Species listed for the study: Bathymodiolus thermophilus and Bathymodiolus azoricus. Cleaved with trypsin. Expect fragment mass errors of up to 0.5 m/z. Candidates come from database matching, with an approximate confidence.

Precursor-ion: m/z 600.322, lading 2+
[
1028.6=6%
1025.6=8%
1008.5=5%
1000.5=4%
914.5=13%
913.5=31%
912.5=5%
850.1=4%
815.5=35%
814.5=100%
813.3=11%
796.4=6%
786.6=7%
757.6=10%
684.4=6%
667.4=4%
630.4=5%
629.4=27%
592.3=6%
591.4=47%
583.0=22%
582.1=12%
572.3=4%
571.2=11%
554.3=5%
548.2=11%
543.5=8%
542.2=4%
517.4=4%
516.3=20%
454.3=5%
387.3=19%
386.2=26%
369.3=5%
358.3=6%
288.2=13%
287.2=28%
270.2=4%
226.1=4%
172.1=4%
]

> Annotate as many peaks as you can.
* 288.2 = y2 +LR
* 387.3 = y3 +V
* 516.3 = y4 +E
* 629.4 = y5 +L
* 757.6 = y6 +Q
* 814.5 = y7 +G
* 913.5 = y8 +V
* 1028.6 = y9 +D
* 543.5 = y10 2+ +G
* 172.1 = b2 +NG
* 287.2 = b3 +D
* 386.2 = b4 +V
* 571.2 = b6 +GQ
* 684.4 = b7 +L
* 813.3 = b8 +E
* 912.5 = b9 +V
* 1025.6 = b10 +L
* 554.3 = b6-NH3
* 667.4 = b7-NH3
* 1008.5 = b10-NH3
* 358.3 = a4
* 591.4 = parent-H2O 2+
* 517.4 = y4 isotope
* 572.3 = b6 isotope
* 630.4 = y5 isotope
* 815.5 = y7 isotope
* 914.5 = y8 isotope

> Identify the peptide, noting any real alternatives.
NGDVGQLEVLR
Estimated probability: 99%

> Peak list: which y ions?
y2, y3, y4, y5, y6, y7, y8, y9 and y10.

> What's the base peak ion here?
The annotation at m/z 814.5 is y7, which stands for the last 7 residues (GQLEVLR), charge 1+.

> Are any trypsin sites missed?
None.